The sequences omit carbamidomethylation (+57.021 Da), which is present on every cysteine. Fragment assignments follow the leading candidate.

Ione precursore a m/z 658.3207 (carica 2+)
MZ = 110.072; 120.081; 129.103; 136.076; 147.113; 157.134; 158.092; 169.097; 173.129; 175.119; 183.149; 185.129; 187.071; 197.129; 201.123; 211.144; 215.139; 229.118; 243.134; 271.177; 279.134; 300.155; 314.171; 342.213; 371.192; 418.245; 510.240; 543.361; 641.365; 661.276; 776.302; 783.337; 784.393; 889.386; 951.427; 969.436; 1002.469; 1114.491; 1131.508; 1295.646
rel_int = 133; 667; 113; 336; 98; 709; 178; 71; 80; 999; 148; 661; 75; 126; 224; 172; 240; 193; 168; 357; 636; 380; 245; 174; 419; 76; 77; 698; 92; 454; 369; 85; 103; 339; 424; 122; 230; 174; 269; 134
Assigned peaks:
mz,ion
136.08,imm(Y)
157.13,a(2)
158.09,y(1)-NH3
175.12,y(1)
185.13,b(2)
201.12,int. LD-CO
215.14,int. LE-CO
229.12,int. LD
243.13,int. LE
314.17,b(3)
661.28,y(4)
776.30,y(5)
889.39,y(6)
1002.47,y(7)
1114.49,y(8)-NH3
1131.51,y(8)
Sequence: ALELLDYCYR
Estimated confidence: high, 99%
PTMs: only the fixed ones
Monoisotopic mass: 1314.6278 Da
Precursor mass error: -0.7 ppm
Intensity explained: 51%
Bond coverage: 6 of 9
Measured neutral mass: 1314.627 Da
Stretches of unproven order: A1-L2, Y7-Y9

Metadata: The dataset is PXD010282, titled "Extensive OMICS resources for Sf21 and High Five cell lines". Species listed for the study: Spodoptera frugiperda and Trichoplusia ni. Conditions of this sample: strain: Sf21; material: cells; extract: tryptic peptides, high pH reversed-phase prefractionated; method: MaxQuant Andromeda peak list, HCD FTMS. The protein sample was treated with trypsin for digestion. Note that fragments of known charge are reported as if singly charged.